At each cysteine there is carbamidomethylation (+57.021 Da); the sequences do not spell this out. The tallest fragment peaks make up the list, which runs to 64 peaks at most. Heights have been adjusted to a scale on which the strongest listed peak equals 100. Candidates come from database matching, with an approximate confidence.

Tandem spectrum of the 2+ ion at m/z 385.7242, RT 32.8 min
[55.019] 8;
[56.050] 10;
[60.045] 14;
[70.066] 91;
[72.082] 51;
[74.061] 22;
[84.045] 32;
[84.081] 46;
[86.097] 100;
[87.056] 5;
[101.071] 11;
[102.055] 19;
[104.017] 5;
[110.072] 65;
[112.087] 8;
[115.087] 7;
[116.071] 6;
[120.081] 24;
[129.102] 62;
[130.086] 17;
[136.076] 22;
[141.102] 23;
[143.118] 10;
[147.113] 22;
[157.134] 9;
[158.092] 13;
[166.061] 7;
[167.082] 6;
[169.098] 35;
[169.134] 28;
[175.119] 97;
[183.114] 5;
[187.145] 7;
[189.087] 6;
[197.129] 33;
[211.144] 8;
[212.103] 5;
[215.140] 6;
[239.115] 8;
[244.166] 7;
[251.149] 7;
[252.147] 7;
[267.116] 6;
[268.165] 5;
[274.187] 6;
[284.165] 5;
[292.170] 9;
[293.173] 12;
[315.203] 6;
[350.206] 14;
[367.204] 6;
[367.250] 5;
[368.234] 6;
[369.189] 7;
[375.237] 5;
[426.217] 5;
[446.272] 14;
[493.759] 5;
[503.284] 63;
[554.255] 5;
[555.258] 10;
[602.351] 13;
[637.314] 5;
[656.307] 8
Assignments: 70.07 is imm. P, 503.28 is y5, 129.10 is y1-18, 72.08 is imm. V, 84.08 is imm. K-17, 169.10 is b2, 141.10 is a2, 74.06 is imm. T, 147.11 is y1, 130.09 is y1-17, 350.21 is y7^2, 60.05 is imm. S, 602.35 is y6, 252.15 is y5^2, 268.17 is b3
Top candidate: APVPSATK
Assignment confidence: fairly high
Elemental formula: C34H59N9O11; Theoretical neutral mass: 769.4334 Da; Intensity explained: 41%; Backbone bonds with an ion: 4 of 7; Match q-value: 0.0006; Species: Homo sapiens; Order taken from the database: P4-T7

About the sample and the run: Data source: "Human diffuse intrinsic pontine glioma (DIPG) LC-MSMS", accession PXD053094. Taxon: Homo sapiens. Conditions of this sample: material: anti-Flag immunoprecipitate from whole-cell lysate; extract: Flag affinity pull-down, SDS-PAGE gel bands. Digest: trypsin. For these measurements the instrument was Q Exactive HF and fragmentation was done by HCD.